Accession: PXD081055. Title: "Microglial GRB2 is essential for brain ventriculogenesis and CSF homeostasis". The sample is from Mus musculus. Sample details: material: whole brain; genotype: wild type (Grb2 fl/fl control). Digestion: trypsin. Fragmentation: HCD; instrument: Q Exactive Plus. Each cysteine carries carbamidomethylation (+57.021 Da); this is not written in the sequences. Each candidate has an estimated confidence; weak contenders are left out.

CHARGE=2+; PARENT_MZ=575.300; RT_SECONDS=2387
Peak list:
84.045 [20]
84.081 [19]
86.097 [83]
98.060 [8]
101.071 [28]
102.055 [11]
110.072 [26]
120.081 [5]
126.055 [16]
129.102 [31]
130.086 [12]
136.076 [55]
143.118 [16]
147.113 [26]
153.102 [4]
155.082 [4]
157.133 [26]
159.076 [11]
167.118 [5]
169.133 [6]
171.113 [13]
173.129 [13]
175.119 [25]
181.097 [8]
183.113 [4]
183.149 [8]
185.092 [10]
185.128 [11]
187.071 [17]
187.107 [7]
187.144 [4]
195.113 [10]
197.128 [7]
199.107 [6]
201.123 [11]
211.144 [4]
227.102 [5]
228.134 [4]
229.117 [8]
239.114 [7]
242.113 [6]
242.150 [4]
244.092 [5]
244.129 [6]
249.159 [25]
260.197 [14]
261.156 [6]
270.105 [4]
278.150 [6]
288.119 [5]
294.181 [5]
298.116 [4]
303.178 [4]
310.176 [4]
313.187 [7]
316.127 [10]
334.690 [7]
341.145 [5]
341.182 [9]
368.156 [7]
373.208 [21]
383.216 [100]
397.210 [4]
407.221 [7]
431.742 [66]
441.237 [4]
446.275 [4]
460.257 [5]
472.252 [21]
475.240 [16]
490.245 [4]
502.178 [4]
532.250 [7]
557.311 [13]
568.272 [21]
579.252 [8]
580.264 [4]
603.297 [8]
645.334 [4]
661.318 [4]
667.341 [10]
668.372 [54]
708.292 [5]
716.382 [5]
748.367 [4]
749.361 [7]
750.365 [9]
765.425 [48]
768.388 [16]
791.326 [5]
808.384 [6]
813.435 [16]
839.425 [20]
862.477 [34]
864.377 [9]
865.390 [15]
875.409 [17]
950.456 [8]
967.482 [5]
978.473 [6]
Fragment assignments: {"175.119": "y1", "472.252": "y4", "668.372": "y6", "334.690": "y6(2+)", "765.425": "y7", "383.216": "y7(2+)", "862.477": "y8", "431.742": "y8(2+)", "187.071": "b2", "288.119": "b3", "270.105": "b3-18", "159.076": "a2", "294.181": "int PPV", "397.210": "int VPAE", "84.045": "imm(E-18)", "102.055": "imm(E)"}
Plausible peptides:
1. DATPPPVPAER - firm
Bond coverage: 6 of 10
Protein's organism: Mus musculus